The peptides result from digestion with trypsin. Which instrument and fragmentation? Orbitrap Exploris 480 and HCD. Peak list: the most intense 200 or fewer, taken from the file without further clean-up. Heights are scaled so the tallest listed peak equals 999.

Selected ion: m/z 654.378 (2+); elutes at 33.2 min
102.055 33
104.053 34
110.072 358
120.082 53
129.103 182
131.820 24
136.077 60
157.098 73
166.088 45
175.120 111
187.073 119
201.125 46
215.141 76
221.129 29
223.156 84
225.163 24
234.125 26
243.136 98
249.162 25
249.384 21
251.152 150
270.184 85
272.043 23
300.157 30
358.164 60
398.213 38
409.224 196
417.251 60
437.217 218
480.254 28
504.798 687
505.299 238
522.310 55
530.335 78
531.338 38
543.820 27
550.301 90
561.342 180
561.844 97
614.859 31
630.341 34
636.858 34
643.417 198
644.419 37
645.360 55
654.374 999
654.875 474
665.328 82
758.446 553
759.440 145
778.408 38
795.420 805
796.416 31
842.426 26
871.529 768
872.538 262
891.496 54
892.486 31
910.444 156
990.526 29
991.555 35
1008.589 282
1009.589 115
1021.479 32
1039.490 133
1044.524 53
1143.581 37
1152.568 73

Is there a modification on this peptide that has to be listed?
Negative.

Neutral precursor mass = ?
Computed: 1306.741 Da. Method: (m/z − 1.00728) × 2.

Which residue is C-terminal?
That is arginine (R).

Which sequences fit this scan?
GELHLDILLER
Confidence: high, 90%

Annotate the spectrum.
102.06: immonium E; 110.07: immonium H; 175.12: y_1; 187.07: b_2; 215.14: internal EL-28; 223.16: internal LH-28; 243.14: internal EL; 251.15: internal LH; 300.16: b_3; 409.22: a_4; 417.25: y_3; 437.22: b_4; 504.80: y_8^2; 505.30: y_8^2 M+1; 522.31: a_5; 530.34: y_4; 531.34: y_4 M+1; 550.30: b_5; 561.34: y_9^2; 561.84: y_9^2 M+1; 643.42: y_5; 644.42: y_5 M+1; 654.37: precursor^2; 654.88: precursor^2 M+1; 665.33: b_6; 758.45: y_6; 778.41: b_7; 871.53: y_7; 872.54: y_7 M+1; 891.50: b_8; 991.56: y_8-17; 1008.59: y_8; 1009.59: y_8 M+1

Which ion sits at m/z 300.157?
The peak at m/z 300.157 is assigned to b_3, which represents the first 3 residues (GEL), charge 1+.

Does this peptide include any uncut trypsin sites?
No site was missed.

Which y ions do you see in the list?
y1, y3, y4, y5, y6, y7, y8 and y9.